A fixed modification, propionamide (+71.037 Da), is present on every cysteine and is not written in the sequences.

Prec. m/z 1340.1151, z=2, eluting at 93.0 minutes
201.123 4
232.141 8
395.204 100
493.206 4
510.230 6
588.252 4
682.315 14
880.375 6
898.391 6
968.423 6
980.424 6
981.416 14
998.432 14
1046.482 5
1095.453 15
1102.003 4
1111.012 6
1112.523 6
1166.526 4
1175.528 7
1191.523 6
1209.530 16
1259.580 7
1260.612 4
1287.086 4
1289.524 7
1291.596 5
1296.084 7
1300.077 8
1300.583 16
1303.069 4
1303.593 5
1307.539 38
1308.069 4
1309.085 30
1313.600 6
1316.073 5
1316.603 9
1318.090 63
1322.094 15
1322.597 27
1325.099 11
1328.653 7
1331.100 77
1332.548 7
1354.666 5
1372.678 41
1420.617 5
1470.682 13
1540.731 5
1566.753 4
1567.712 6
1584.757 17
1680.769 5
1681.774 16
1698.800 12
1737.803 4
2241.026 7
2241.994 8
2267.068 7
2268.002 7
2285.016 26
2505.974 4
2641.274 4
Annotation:
  201.123 b(2)
  232.141 y(2)
  395.204 y(3)
  493.206 y(4)-NH3
  510.230 y(4)
  588.252 b(5)
  682.315 y(6)
  880.375 y(8)-H2O
  898.391 y(8)
  981.416 b(8)
  1046.482 y(18)++
  1095.453 b(9)
  1102.003 y(19)-H2O++
  1111.012 y(19)++
  1112.523 y(10)
  1166.526 y(20)-H2O++
  1175.528 y(20)++
  1259.580 y(11)
  1289.524 b(11)-H2O
  1307.539 b(11)
  1331.100 parent-H2O++
  1354.666 y(12)-H2O
  1372.678 y(12)
  1420.617 b(12)
  1470.682 y(13)-NH3
  1566.753 y(14)-H2O
  1584.757 y(14)
  1680.769 b(14)
  1681.774 y(15)-NH3
  1698.800 y(15)
  2268.002 b(20)-NH3
  2285.016 b(20)
Best candidate: LSEEEILENPDLFLTSEATDYGR with a potassium ion in place of a proton (+37.956 Da); the site is not settled, 90%
From protein: Reticulocalbin-2 (RCN2, Q14257)
Species: Homo sapiens
Measured neutral mass: 2678.216 Da

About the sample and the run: This sample is of Homo sapiens origin. Recorded for this sample: material: anti-Flag immunoprecipitate from whole-cell lysate; extract: Flag affinity pull-down, SDS-PAGE gel bands. Digestion of the proteins employed trypsin. Fragmentation by HCD; spectra measured on Q Exactive HF.